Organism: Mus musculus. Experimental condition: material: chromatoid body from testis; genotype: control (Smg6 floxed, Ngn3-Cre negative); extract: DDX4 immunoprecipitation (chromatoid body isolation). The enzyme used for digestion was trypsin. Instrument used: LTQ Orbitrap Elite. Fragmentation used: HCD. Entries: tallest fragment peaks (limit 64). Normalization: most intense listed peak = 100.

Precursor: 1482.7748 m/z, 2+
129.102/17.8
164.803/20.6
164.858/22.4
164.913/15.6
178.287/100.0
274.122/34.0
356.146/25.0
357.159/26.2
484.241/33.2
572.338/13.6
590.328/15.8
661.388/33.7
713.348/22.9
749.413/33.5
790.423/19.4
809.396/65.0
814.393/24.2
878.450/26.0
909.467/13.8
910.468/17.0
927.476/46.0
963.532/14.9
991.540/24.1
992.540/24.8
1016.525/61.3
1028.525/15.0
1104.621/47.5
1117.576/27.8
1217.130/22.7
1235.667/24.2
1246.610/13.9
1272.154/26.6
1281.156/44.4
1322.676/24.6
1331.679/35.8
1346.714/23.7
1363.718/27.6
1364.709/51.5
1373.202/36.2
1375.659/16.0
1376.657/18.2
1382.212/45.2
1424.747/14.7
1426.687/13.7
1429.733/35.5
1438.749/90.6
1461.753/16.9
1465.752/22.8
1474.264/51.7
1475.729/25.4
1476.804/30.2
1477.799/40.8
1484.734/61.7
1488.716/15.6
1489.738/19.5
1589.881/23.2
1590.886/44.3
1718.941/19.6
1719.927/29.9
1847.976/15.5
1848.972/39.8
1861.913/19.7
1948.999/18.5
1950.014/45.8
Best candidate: IC[Carbamidomethyl]KPLHELIMQLLEETPEEKQTTIA
Confidence: 0.99
Modified residues: carbamidomethylation on C2; Calculated monoisotopic mass: 2963.5348 Da; Mass error: +0.1 ppm; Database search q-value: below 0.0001; From protein: Platelet-activating factor acetylhydrolase IB subunit alpha2 (Pafah1b2, Q61206); Protein's organism: Mus musculus; Stretches of unproven order: I1-C2, K3-H6, P17-E18, K20-A25
Peaks accounted for:
661.39,y6+
790.42,y7+
1016.53,y9+
1117.58,y10+
1246.61,y11+
1375.66,y12+
1488.72,y13+
274.12,b2+
749.41,b6+
878.45,b7+
991.54,b8+
1104.62,b9+
1235.67,b10+
1363.72,b11+
1476.80,b12+
1589.88,b13+
1718.94,b14+
1847.98,b15+
1949.00,b16+
1346.71,b11-NH3+
1272.15,b21-NH3++
1322.68,b22-NH3++
1373.20,b23-NH3++
1429.73,b24-NH3++
1474.26,p-NH3++
356.15,int(PEE)
484.24,int(PEEK)
590.33,int(PLHEL)
713.35,int(PEEKQT)
992.54,b8+ iso1
1376.66,y12+ iso1
1477.80,b12+ iso1
1590.89,b13+ iso1